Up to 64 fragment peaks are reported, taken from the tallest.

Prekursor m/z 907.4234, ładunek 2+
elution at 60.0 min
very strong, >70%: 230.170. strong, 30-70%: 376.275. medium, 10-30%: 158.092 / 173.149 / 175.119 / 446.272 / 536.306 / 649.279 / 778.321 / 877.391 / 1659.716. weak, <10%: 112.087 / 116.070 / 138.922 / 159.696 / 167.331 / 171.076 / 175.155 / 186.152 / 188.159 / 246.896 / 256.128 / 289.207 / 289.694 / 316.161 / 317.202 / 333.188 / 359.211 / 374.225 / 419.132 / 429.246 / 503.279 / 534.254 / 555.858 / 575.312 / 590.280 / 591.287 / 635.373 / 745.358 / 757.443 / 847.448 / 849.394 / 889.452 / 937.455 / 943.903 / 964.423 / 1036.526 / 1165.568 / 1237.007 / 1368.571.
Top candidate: (tmt)-SGC(cam)DEVSSTSEIGTR [99%]
Chemical formula: C68[13C]4H121N20[15N]O31S
Mass error: -2.2 ppm
Share of listed intensity explained: 63%
Backbone bonds with an ion: 11 of 14
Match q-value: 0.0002
Organism: Homo sapiens
Measured neutral mass: 1812.832 Da
Peak labels: imm. R-NH3 = 112.09 | y1-NH3 = 158.09 | y1 = 175.12 | tag ion = 230.17 | a1 = 289.21 | y3-NH3 = 316.16 | b1 = 317.20 | y3 = 333.19 | b2 = 374.23 | y4-NH3 = 429.25 | y4 = 446.27 | b3 = 534.25 | y5 = 575.31 | b4 = 649.28 | b5 = 778.32 | a6 = 849.39 | b6 = 877.39 | y9 = 937.46 | b7 = 964.42 | y10 = 1036.53 | y11 = 1165.57 | b11 = 1368.57

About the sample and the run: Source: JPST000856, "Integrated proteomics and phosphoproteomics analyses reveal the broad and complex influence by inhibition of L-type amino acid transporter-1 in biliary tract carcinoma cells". Source organism: Homo sapiens. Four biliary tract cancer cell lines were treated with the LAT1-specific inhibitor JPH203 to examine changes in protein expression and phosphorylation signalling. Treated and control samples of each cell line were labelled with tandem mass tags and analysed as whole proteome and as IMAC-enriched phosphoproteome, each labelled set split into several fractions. Sample details: strain: KKU-055; material: biliary tract cancer cells; extract: whole proteome. Enzyme: trypsin. Run on Q Exactive.